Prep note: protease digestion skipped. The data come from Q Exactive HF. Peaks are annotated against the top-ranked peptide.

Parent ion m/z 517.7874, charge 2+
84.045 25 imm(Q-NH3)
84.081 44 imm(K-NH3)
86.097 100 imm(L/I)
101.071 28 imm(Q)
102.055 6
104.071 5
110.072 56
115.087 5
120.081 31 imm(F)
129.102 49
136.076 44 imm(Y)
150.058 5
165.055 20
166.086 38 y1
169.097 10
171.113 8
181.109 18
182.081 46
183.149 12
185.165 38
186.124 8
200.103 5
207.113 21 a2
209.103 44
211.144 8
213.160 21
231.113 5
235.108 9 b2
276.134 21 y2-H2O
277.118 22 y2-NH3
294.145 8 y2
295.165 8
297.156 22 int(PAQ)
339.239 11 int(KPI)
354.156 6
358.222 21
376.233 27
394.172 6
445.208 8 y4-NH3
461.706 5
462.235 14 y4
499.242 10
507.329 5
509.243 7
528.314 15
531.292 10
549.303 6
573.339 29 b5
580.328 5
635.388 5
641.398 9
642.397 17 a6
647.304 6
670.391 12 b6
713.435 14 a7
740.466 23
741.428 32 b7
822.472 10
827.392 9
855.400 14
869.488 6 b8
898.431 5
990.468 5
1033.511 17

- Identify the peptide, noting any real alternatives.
  YAKPIPAQF
Estimated confidence: confident

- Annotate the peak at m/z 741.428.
  The peak at m/z 741.428 comes from b7, that is, the first 7 residues (YAKPIPA), charge 1+.